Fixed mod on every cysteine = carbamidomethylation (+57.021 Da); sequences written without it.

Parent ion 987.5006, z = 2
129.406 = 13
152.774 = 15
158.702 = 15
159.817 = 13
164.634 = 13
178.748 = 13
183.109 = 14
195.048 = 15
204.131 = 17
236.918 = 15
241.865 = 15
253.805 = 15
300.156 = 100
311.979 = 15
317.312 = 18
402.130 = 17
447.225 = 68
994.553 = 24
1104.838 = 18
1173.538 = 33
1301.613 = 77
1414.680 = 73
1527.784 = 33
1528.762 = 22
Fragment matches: 204.13 y2, 1173.54 y11, 1301.61 y12, 1414.68 y13, 1527.78 y14, 300.16 b3, 447.23 b4
Putative peptide: DALFLIQDAIQQAGYTGK with a sodium ion in place of a proton (+21.982 Da) (unlocalised) - 0.40 or other - 0.60
Neutral mass: 1972.987 Da

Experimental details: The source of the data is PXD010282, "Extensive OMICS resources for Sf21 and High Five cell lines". The study covers Spodoptera frugiperda and Trichoplusia ni. Recorded for this sample: strain: High Five; material: cells; extract: tryptic peptides, high pH reversed-phase prefractionated; method: MaxQuant Andromeda peak list, HCD FTMS. Digested with trypsin. The peak lists were processed by MaxQuant, which moves fragments of known charge to their 1+ m/z.